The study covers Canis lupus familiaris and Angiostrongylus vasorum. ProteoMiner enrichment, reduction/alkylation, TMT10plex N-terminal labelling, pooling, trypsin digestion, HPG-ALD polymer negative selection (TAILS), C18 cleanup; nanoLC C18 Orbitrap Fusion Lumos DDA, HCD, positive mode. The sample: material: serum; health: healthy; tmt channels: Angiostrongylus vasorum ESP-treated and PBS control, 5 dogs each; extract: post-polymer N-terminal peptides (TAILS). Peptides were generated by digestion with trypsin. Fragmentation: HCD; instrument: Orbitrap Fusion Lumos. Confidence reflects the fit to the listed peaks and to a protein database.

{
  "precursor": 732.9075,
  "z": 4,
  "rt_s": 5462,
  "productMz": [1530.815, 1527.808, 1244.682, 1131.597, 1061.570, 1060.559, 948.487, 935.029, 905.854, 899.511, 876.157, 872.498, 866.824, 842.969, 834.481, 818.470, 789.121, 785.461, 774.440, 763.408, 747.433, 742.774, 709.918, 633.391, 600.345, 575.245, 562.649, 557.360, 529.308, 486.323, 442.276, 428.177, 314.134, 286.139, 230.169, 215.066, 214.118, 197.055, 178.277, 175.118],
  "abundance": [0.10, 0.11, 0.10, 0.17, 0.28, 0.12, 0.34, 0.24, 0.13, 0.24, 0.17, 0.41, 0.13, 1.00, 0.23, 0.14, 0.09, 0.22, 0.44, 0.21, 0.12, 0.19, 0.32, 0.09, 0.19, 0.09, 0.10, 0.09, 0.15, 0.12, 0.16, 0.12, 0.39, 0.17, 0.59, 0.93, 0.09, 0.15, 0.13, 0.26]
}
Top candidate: [TMT6plex]-NVNFQK[Succinyl]AIHEK[TMT6plex]LGQYASPVAR
Estimated confidence: fairly confident, 85%
PTMs: a TMT 6/10/11-plex tag on the N-terminus, succinylation on K6 and a TMT 6/10/11-plex tag on K11 | Calculated monoisotopic mass: 2927.6023 Da | Backbone bonds with an ion: 12 of 20 | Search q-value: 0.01 | Neutral mass: 2927.601 Da
Assignments: 175.118 (y1), 442.276 (y4), 529.308 (y5), 600.345 (y6), 763.408 (y7), 948.487 (y9), 1061.570 (y10), 709.918 (y11++), 774.440 (y12++), 842.969 (y13++), 899.511 (y14++), 935.029 (y15++), 1060.559 (b6), 1131.597 (b7), 1244.682 (b8), 214.118 (internal VN), 230.169 (cleaved tag)